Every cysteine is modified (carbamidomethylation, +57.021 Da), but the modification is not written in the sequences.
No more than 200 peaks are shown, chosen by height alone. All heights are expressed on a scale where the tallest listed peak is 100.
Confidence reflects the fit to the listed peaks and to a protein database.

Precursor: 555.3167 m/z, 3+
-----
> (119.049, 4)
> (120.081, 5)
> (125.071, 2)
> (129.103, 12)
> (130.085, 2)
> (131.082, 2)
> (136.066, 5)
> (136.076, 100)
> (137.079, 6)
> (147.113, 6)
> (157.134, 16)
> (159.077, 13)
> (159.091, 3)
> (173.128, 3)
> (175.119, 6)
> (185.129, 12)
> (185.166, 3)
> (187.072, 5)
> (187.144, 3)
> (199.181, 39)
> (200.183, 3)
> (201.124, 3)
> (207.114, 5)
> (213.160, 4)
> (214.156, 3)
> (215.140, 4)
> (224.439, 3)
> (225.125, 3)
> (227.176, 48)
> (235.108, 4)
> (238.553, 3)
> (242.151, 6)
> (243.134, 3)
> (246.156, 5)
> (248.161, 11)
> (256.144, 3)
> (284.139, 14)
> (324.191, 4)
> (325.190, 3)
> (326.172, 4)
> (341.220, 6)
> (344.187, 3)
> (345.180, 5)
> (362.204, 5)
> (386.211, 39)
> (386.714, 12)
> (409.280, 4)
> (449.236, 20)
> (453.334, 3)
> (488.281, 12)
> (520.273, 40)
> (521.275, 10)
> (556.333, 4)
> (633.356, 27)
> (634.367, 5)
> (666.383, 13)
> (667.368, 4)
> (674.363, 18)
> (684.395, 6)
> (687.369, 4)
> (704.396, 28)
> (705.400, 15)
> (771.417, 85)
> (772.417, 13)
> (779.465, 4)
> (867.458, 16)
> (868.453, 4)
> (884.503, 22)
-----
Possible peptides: {"QLVLETLYALASNTK": "99%"}
Mods: none
Chemical formula: C75H126N18O24
Calculated monoisotopic mass: 1662.9192 Da
Share of listed intensity explained: 52%
Backbone bonds with an ion: 11 of 14
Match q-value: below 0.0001
Residues the ladder does not order: Q1-L2, L4-T6
Fragment annotation: 136.08 = imm(Y), 520.27 = y(5), 704.40 = y(7), 633.36 = y(6), 449.24 = y(4), 867.46 = y(8), 157.13 = internal-AL-CO, 705.40 = y(7) 13C, 666.38 = b(6)-H2O, 159.08 = internal-AS, 185.13 = internal-AL, 129.10 = y(1)-H2O, 248.16 = y(2), 521.28 = y(5) 13C, 137.08 = imm(Y) 13C, 341.22 = b(3), 147.11 = y(1), 242.15 = b(2), 684.40 = b(6), 362.20 = y(3), 207.11 = internal-YA-CO, 345.18 = y(3)-NH3, 687.37 = y(7)-NH3, 667.37 = b(6)-NH3, 779.47 = b(7)-H2O, 235.11 = internal-YA, 213.16 = internal-LV, 324.19 = b(3)-NH3, 215.14 = internal-TL, 214.16 = a(2), 185.17 = internal-LV-CO, 243.13 = internal-LE, 187.14 = internal-TL-CO, 225.13 = y(4)^2, 131.08 = internal-AS-CO, 130.09 = y(1)-NH3

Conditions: Derived from Mus musculus. Recorded for this sample: strain: GAN-KP gastric cancer cells; material: extracellular vesicles from conditioned medium. The digesting enzyme was trypsin. The mass spectrometer was Q Exactive.